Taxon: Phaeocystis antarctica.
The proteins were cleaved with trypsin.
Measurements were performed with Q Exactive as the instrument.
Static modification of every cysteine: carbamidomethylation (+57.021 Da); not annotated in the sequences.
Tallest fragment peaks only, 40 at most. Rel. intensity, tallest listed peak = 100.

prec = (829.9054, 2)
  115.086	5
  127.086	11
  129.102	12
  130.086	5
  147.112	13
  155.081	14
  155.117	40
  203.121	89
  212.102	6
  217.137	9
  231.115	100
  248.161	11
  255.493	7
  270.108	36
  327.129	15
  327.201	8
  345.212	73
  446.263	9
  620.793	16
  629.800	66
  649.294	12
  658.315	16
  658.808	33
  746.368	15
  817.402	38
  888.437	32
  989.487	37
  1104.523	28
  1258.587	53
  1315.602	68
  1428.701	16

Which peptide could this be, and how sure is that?
VMLGPGDTAANEGTPTK
Est. probability: 99%

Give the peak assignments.
127.09 = internal-GP-CO | 129.10 = y1-H2O | 130.09 = y1-NH3 | 147.11 = y1 | 155.08 = internal-GP | 203.12 = a2 | 212.10 = internal-GPG | 231.12 = b2 | 248.16 = y2 | 270.11 = internal-PGD | 327.13 = internal-GPGD | 327.20 = y3-H2O | 345.21 = y3 | 446.26 = y4 | 620.79 = y13-H2O²⁺ | 629.80 = y13²⁺ | 649.29 = y14-H2O²⁺ | 658.32 = y14²⁺ | 746.37 = y7 | 817.40 = y8 | 888.44 = y9 | 989.49 = y10 | 1104.52 = y11 | 1258.59 = y13 | 1315.60 = y14 | 1428.70 = y15

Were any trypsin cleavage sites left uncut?
Zero missed sites.

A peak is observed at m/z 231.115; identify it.
At m/z 231.115 the ion is b2, which denotes the first 2 residues (VM), charge 1+.